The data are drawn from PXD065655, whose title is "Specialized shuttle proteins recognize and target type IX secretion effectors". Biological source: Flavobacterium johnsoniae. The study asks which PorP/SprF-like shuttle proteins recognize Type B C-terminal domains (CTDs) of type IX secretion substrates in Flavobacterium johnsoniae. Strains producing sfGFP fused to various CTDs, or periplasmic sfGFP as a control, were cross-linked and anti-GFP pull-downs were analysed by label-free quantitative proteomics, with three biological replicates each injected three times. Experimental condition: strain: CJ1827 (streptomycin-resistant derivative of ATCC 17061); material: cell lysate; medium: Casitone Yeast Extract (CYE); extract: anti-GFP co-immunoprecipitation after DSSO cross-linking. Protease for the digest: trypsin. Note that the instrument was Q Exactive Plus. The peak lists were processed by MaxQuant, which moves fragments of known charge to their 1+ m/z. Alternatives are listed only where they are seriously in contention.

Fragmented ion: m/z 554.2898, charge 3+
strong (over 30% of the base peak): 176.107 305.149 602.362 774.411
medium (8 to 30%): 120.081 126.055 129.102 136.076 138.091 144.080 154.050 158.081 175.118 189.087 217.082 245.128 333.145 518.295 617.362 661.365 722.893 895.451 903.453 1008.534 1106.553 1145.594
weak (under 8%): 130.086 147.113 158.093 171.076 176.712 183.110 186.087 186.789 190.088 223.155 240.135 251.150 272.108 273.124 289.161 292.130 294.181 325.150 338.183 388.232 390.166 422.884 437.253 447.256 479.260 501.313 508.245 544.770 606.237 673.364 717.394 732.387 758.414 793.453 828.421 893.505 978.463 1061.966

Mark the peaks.
147.11 [y1 +K] | 447.26 [y5] | 518.30 [y6 +A] | 617.36 [y7 +V] | 732.39 [y8 +D] | 895.45 [y9 +Y] | 1008.53 [y10 +I] | 1145.59 [y11 +H] | 673.36 [y13 2+ +SL] | 722.89 [y14 2+ +V] | 217.08 [b2 +SE] | 129.10 [y1-H2O] | 130.09 [y1-NH3] | 189.09 [a2] | 338.18 [internal SLH] | 437.25 [internal VSLH] | 136.08 [Imm-Y]

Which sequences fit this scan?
{"SEVSLHIYDVAAGTAK": "confident, 99%"}

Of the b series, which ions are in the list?
b2.

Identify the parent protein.
Dipeptidyl-peptidase-4 (SAMN05444388_101522, A0A1M5GQZ5), residues 248 to 263.

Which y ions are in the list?
y1, y5, y6, y7, y8, y9, y10, y11, y13 and y14.